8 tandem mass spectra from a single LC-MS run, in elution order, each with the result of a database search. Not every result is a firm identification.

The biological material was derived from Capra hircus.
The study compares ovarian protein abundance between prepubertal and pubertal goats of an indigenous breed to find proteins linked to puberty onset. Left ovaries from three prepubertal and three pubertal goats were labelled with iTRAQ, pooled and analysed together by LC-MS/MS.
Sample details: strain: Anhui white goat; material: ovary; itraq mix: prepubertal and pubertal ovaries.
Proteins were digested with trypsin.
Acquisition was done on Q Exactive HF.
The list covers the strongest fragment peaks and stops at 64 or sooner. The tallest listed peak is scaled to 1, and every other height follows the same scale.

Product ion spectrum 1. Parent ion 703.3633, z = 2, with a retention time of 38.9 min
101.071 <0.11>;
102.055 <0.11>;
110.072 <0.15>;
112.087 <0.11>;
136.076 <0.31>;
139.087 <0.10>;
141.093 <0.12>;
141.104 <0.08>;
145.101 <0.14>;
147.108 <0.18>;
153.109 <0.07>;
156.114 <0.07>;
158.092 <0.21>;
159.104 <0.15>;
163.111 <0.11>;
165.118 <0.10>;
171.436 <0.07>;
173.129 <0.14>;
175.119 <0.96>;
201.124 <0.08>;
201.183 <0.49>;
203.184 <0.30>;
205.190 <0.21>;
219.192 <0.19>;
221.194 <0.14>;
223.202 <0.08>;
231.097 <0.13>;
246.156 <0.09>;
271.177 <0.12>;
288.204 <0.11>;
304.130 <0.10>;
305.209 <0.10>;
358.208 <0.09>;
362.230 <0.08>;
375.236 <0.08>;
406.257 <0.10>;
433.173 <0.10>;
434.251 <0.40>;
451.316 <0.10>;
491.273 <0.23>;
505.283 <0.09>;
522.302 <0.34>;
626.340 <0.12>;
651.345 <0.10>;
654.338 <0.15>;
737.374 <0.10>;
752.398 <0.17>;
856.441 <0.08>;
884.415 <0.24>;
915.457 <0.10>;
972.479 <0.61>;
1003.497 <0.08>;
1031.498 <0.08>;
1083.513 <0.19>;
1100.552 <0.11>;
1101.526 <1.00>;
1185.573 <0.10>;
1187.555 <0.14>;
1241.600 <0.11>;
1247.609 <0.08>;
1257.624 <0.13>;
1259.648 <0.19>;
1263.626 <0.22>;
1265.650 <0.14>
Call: [+304.2054]-EGYTEFSLR
Confidence: 99%
PTMs: an iTRAQ 8-plex tag on the N-terminus | Share of listed intensity explained: 45% | Measured neutral mass: 1404.712 Da
Explained peaks: 175.119 [y1], 288.204 [y2], 375.236 [y3], 522.302 [y4], 651.345 [y5], 752.398 [y6], 915.457 [y7], 972.479 [y8], 434.251 [b1], 491.273 [b2], 654.338 [b3], 1031.498 [b6], 158.092 [y1-NH3], 271.177 [y2-NH3], 358.208 [y3-NH3], 505.283 [y4-NH3], 737.374 [b4-H2O], 406.257 [a1], 626.340 [a3], 1003.497 [a6], 173.129 [int SL-CO], 201.124 [int SL], 231.097 [int TE], 102.055 [E immonium], 112.087 [R-NH3 immonium], 136.076 [Y immonium]

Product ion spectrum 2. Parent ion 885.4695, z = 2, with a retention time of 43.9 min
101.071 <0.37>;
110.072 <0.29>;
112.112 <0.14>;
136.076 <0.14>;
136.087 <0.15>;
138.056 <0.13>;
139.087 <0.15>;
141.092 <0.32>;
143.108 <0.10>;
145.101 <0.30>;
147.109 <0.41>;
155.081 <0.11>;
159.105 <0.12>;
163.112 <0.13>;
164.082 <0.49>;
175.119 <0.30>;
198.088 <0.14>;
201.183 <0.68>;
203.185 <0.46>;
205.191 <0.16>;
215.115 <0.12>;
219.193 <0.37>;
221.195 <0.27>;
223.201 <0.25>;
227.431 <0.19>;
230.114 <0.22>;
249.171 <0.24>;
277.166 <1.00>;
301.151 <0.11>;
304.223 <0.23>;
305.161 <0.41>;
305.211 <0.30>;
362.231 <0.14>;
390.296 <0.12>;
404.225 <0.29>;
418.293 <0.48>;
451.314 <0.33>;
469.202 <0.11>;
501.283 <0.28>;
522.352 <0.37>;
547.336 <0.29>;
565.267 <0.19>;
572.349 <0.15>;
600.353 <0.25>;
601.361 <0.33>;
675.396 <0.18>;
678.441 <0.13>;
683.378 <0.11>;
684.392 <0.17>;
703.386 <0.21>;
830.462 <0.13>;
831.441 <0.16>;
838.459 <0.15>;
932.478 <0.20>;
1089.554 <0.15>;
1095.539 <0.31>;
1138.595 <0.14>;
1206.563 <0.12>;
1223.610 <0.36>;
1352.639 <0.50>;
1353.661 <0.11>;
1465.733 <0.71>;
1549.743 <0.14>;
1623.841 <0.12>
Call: [+304.2054]-LEQYTQAVETAGR
Confidence: 99%
PTMs: an iTRAQ 8-plex tag on the N-terminus | Share of listed intensity explained: 31% | Measured neutral mass: 1768.924 Da
Explained peaks: 175.119 [y1], 404.225 [y4], 703.386 [y7], 831.441 [y8], 932.478 [y9], 1095.539 [y10], 1223.610 [y11], 1352.639 [y12], 418.293 [b1], 547.336 [b2], 675.396 [b3], 838.459 [b4], 1138.595 [b7], 215.115 [y2-NH3], 1206.563 [y11-NH3], 390.296 [a1], 230.114 [int TAG], 301.151 [int TQA], 101.071 [Q immonium], 136.076 [Y immonium], 305.211 [cleaved tag]

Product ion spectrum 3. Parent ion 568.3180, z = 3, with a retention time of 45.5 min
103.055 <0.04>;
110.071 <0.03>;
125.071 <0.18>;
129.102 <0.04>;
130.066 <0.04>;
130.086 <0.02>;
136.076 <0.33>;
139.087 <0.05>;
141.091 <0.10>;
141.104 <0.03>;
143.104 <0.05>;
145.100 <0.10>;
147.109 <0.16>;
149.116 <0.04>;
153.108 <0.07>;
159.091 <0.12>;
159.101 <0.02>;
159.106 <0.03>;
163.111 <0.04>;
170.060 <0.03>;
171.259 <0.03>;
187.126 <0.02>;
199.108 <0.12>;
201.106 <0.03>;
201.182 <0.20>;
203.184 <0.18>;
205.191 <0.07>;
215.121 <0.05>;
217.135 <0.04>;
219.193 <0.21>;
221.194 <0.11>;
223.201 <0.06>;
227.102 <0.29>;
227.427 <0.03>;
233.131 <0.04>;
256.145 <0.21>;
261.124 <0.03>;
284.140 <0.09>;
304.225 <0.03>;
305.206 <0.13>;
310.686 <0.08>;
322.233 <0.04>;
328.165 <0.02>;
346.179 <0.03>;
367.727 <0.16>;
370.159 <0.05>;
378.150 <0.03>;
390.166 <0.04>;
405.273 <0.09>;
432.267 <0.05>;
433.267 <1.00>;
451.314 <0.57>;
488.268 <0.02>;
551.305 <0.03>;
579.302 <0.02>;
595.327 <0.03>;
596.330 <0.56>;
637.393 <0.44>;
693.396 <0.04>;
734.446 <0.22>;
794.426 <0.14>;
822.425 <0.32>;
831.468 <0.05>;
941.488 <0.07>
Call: [+304.2054]-QYPEFPWK[+304.2054]
Confidence: 99%
PTMs: an iTRAQ 8-plex tag on the N-terminus and an iTRAQ 8-plex tag on K8 | Share of listed intensity explained: 63% | Measured neutral mass: 1701.932 Da
Explained peaks: 451.314 [y1], 637.393 [y2], 734.446 [y3], 367.727 [y3^2+], 433.267 [b1], 596.330 [b2], 822.425 [b4], 310.686 [y2-NH3^2+], 579.302 [b2-NH3], 405.273 [a1], 794.426 [a4], 199.108 [int PE-CO], 227.102 [int PE], 256.145 [int PW-CO], 284.140 [int PW], 390.166 [int YPE], 136.076 [Y immonium], 159.091 [W immonium]

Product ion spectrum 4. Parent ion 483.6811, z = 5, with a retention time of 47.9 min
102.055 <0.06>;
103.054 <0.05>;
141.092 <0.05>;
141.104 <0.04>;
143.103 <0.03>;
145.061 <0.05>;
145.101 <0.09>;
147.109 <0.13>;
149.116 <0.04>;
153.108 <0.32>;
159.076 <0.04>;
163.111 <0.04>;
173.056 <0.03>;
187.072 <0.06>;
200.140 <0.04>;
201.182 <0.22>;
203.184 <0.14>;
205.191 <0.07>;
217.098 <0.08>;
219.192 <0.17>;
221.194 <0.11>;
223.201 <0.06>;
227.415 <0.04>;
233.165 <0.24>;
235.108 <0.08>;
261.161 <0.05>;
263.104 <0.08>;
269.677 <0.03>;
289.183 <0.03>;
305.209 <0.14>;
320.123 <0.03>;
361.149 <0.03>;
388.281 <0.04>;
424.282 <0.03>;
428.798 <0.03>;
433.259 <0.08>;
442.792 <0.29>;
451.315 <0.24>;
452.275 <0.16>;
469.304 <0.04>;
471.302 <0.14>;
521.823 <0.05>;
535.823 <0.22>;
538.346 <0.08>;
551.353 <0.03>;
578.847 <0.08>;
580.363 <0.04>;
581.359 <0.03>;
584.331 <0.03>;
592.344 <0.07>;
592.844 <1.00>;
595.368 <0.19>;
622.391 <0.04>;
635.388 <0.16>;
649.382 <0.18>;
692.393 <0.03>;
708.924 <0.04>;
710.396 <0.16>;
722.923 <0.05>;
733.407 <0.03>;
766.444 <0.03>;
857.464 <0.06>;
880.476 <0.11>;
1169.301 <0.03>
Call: [+304.2054]-FK[+304.2054]GENIFIFDGSK[+304.2054]
Confidence: 99%
PTMs: an iTRAQ 8-plex tag on the N-terminus, an iTRAQ 8-plex tag on K2 and an iTRAQ 8-plex tag on K13 | Share of listed intensity explained: 52% | Measured neutral mass: 2413.369 Da
Explained peaks: 451.315 [y1], 538.346 [y2], 269.677 [y2^2+], 595.368 [y3], 710.396 [y4], 857.464 [y5], 452.275 [b1], 442.792 [b2^2+], 471.302 [b3^2+], 535.823 [b4^2+], 592.844 [b5^2+], 649.382 [b6^2+], 722.923 [b7^2+], 261.161 [y2-NH3^2+], 289.183 [y3-H2O^2+], 584.331 [b5-NH3^2+], 424.282 [a1], 145.061 [int GS], 159.076 [int GE-CO], 173.056 [int DG], 187.072 [int GE], 320.123 [int FDG], 733.407 [int K[+304.2054]GEN], 102.055 [E immonium], 305.209 [cleaved tag]

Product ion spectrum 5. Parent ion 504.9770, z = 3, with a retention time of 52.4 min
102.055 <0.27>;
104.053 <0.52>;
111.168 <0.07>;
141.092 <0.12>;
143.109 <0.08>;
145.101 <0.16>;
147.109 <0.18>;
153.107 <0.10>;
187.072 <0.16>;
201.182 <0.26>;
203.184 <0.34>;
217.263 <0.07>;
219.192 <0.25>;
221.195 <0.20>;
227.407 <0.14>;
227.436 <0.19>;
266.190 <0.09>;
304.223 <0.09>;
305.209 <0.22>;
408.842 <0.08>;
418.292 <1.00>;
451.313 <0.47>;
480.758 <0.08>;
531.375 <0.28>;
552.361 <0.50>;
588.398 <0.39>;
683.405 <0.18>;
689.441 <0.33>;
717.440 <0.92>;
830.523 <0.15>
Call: [+304.2054]-LLGEIMTK[+304.2054]
Confidence: 99%
PTMs: an iTRAQ 8-plex tag on the N-terminus and an iTRAQ 8-plex tag on K8 | Share of listed intensity explained: 68% | Protein: Inosine-5'-monophosphate dehydrogenase (IMPDH2, A0A8C2SJ22) | Position in protein: 174-181 | Measured neutral mass: 1511.909 Da
Explained peaks: 451.313 [y1], 552.361 [y2], 683.405 [y3], 418.292 [b1], 531.375 [b2], 588.398 [b3], 717.440 [b4], 830.523 [b5], 689.441 [a4], 187.072 [int GE], 102.055 [E immonium], 104.053 [M immonium], 305.209 [cleaved tag]

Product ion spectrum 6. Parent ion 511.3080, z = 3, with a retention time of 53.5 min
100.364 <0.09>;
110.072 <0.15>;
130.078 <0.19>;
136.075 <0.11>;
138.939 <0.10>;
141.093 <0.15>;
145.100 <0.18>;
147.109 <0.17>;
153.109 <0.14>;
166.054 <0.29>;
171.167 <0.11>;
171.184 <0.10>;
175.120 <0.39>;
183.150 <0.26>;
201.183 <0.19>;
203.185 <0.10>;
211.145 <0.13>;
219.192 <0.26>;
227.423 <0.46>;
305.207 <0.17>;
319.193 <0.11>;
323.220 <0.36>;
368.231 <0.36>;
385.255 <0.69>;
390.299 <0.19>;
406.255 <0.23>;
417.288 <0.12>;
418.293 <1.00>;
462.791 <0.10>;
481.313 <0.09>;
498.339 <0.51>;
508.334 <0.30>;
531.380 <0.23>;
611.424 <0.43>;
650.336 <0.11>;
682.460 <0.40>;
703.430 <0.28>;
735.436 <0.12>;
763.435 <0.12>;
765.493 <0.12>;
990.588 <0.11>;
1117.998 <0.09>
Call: [+304.2054]-LIGDM[+15.9949]ALLPIR
Confidence: 99%
PTMs: an iTRAQ 8-plex tag on the N-terminus and oxidation on M5 | Share of listed intensity explained: 52% | Protein: Actin-related protein 2/3 complex subunit 3 (A0A452GA14) | Position in protein: 15-25 | Measured neutral mass: 1530.902 Da
Explained peaks: 175.120 [y1], 385.255 [y3], 498.339 [y4], 611.424 [y5], 682.460 [y6], 418.293 [b1], 531.380 [b2], 703.430 [b4], 368.231 [y3-NH3], 481.313 [y4-NH3], 765.493 [y7-CH4SO], 390.299 [a1], 183.150 [int LP-CO], 211.145 [int LP]

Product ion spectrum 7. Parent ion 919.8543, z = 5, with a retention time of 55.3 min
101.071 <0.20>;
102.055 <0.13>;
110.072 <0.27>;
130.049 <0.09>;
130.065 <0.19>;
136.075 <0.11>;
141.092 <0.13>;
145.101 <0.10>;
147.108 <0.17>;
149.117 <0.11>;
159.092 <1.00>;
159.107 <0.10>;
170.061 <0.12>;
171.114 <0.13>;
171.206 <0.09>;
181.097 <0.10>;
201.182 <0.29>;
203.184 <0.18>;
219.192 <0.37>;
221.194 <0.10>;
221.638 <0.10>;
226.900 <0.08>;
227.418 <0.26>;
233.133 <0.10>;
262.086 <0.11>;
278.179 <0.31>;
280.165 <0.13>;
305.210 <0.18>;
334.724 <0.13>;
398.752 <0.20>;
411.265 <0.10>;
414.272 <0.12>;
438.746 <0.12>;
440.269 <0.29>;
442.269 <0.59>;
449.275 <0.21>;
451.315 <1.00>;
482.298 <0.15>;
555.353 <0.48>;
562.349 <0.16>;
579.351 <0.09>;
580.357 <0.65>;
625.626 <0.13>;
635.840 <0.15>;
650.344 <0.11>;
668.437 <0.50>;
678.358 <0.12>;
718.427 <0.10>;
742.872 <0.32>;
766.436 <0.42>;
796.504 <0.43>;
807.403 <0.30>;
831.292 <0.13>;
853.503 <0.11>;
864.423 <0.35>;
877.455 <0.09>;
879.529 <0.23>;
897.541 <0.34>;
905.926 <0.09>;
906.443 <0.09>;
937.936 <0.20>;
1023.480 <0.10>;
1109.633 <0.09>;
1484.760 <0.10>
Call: [+304.2054]-HLIQTPSGC[+57.0215]GEQNM[+15.9949]IGMTPTVIAVHYLDSTEQWEK[+304.2054]
Confidence: 45%
Next best: [+304.2054]-HLIQTPSGC[+57.0215]GEQNMIGM[+15.9949]TPTVIAVHYLDSTEQWEK[+304.2054] (40%)
Measured neutral mass: 4594.235 Da
Explained peaks, taking the likeliest candidate: 451.315 [y1], 580.357 [y2], 766.436 [y3], 442.269 [b1], 221.638 [b1^2+], 555.353 [b2], 278.179 [b2^2+], 668.437 [b3], 334.724 [b3^2+], 796.504 [b4], 398.752 [b4^2+], 897.541 [b5], 449.275 [b5^2+], 678.358 [b10^2+], 742.872 [b11^2+], 562.349 [y2-H2O], 438.746 [y4-H2O^2+], 879.529 [b5-H2O], 440.269 [b5-H2O^2+], 414.272 [a1], 171.114 [int IG], 262.086 [int NM[+15.9949]], 482.298 [int PTVIA], 101.071 [Q immonium], 102.055 [E immonium], 110.072 [H immonium], 136.075 [Y immonium], 159.092 [W immonium], 305.210 [cleaved tag]

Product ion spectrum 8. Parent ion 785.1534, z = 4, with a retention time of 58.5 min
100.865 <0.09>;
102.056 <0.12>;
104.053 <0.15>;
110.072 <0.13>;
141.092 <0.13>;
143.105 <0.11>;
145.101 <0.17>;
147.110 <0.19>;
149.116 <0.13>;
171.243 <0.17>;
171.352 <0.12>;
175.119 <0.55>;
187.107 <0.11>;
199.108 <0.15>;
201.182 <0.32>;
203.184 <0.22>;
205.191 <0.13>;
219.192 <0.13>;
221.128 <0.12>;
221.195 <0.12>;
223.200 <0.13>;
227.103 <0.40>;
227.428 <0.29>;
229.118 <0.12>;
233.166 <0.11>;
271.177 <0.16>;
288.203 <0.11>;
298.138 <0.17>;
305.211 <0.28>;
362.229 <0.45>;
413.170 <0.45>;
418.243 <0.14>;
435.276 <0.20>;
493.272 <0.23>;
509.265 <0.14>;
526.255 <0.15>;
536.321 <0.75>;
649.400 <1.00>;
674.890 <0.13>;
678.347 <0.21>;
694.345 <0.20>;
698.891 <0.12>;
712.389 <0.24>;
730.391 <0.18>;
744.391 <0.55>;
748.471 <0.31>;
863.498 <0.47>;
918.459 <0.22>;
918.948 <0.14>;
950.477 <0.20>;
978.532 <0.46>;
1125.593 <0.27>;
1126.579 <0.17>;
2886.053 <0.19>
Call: [+304.2054]-GMGQM[+15.9949]ETK[+304.2054]PEADLFDDVITFIR
Confidence: 70%
Next best: [+304.2054]-GM[+15.9949]GQMETK[+304.2054]PEADLFDDVITFIR (25%)
Measured neutral mass: 3136.584 Da
Explained peaks, taking the likeliest candidate: 175.119 [y1], 288.203 [y2], 435.276 [y3], 536.321 [y4], 649.400 [y5], 748.471 [y6], 863.498 [y7], 978.532 [y8], 1125.593 [y9], 362.229 [b1], 493.272 [b2], 678.347 [b4], 744.391 [b8^2+], 950.477 [b12^2+], 271.177 [y2-NH3], 418.243 [y3-NH3], 199.108 [int PE-CO], 227.103 [int PE], 229.118 [int DL], 298.138 [int PEA], 102.056 [E immonium], 104.053 [M immonium], 305.211 [cleaved tag]